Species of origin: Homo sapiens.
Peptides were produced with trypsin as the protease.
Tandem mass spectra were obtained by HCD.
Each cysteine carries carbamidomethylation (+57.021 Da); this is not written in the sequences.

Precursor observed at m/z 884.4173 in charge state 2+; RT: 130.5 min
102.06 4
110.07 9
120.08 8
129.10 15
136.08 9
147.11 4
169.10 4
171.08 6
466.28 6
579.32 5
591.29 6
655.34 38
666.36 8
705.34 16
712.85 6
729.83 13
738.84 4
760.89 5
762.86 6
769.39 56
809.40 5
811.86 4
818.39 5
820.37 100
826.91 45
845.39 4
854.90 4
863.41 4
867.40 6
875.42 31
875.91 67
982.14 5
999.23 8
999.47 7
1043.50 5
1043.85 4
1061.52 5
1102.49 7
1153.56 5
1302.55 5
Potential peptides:
- DDIDRMVQEAERYK [99%]
Monoisotopic mass: 1766.8257 Da
Precursor error: -3.2 ppm
Backbone bonds with an ion: 9 of 13
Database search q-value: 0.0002
Protein: Heat shock-related 70 kDa protein 2 (HSPA2, P54652)
Protein's organism: Homo sapiens
Order not fixed by the main ion series: M6-E9, A10-E11
Interpreted peaks:
mz,ion
102.06,imm. E
129.10,y1-18
136.08,imm. Y
147.11,y1
466.28,y3
655.34,y10^2+
666.36,y5
712.85,y11^2+
729.83,b12^2+
769.39,y12^2+
818.39,y13-17^2+
826.91,y13^2+
875.42,precursor-18^2+
875.91,precursor-17^2+
1102.49,b9
1153.56,y9
1302.55,b11